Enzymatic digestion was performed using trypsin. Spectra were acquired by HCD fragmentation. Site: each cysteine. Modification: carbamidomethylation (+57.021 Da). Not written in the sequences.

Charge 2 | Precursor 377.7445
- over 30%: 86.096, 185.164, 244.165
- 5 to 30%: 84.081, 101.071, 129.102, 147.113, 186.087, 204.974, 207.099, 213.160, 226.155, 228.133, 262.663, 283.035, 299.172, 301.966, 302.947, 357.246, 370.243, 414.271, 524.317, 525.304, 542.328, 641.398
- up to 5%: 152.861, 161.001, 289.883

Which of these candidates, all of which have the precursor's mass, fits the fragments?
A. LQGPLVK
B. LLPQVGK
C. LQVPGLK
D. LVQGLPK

D

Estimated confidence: 0.85
Close rivals: LVANLPK: 0.10
Fragment ions for the first candidate: [(147.113, "y1"), (244.165, "y2"), (357.246, "y3"), (414.271, "y4"), (542.328, "y5"), (641.398, "y6"), (213.160, "b2"), (129.102, "y1-18"), (226.155, "y2-18"), (525.304, "y5-17"), (185.164, "a2"), (186.087, "int QG"), (228.133, "int VQ"), (299.172, "int QGL"), (84.081, "Imm-K-17"), (86.096, "Imm-L/I"), (101.071, "Imm-Q")]